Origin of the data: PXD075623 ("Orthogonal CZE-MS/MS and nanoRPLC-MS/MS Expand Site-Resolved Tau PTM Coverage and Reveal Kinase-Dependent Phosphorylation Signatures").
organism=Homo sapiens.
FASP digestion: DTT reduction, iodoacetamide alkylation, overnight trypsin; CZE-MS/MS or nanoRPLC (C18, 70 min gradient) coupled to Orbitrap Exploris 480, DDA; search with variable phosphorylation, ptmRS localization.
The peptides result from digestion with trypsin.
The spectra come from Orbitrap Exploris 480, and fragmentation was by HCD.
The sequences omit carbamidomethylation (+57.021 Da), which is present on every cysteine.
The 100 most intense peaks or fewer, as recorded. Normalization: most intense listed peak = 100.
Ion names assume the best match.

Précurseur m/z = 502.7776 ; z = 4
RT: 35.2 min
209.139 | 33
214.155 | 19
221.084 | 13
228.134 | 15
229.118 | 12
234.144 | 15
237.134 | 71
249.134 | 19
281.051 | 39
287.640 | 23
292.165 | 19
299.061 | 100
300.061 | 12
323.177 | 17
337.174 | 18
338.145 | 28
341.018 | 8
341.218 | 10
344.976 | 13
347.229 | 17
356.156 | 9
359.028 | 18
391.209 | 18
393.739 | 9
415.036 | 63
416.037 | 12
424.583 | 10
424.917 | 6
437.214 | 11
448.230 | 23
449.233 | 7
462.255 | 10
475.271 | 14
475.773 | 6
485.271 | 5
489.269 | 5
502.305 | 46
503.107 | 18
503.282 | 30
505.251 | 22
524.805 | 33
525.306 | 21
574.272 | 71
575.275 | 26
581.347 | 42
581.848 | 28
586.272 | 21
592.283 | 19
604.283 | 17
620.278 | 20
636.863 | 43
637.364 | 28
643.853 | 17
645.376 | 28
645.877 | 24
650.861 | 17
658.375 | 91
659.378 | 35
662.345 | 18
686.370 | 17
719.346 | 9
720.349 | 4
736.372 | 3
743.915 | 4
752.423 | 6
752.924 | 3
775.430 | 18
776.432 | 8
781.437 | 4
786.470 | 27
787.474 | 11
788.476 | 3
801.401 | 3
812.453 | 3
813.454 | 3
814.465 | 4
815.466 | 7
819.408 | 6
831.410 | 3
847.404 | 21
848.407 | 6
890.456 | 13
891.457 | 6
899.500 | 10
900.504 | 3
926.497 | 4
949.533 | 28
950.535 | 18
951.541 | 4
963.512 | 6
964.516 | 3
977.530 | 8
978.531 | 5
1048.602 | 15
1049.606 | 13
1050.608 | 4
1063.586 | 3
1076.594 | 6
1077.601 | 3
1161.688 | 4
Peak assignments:
| m/z | ion |
|---|---|
| 658.375 | y6 |
| 237.134 | b2 |
| 636.863 | y11-NH3++ |
| 581.347 | y10++ |
| 659.378 | y6 iso1 |
| 524.805 | y9++ |
| 209.139 | a2 |
| 645.376 | y11++ |
| 949.533 | y8 |
| 581.848 | y10++ iso1 |
| 637.364 | y11-NH3++ iso1 |
| 786.470 | y7 |
| 645.877 | y11++ iso1 |
| 448.230 | b5 |
| 505.251 | b6 |
| 525.306 | y9++ iso1 |
| 847.404 | b9 |
| 620.278 | b7 |
| 292.165 | internal YK |
| 592.283 | a7 |
| 950.535 | y8 iso1 |
| 391.209 | b4 |
| 347.229 | y3 |
| 228.134 | internal VQ |
| 1048.602 | y9 |
| 234.144 | y2 |
| 475.271 | y8++ |
| 1049.606 | y9 iso1 |
| 229.118 | internal DL |
| 787.474 | y7 iso1 |
| 341.218 | internal VQI |
| 462.255 | y4 |
| 393.739 | y7++ |
| 719.346 | b8 |
| 449.233 | b5 iso1 |
| 475.773 | y8++ iso1 |
| 752.423 | y13++ |
| 819.408 | a9 |
| 848.407 | b9 iso1 |
| 1161.688 | y10 |
| 720.349 | b8 iso1 |
| 743.915 | y13-NH3++ |
| 951.541 | y8 iso2 |
| 1050.608 | y9 iso2 |
| 752.924 | y13++ iso1 |
| 788.476 | y7 iso2 |
Interpretation: HVPGGGS(fo)VQIVYKPVDLSK
Estimated probability: 45%
Competing matches: none found
Measured neutral mass: 2007.081 Da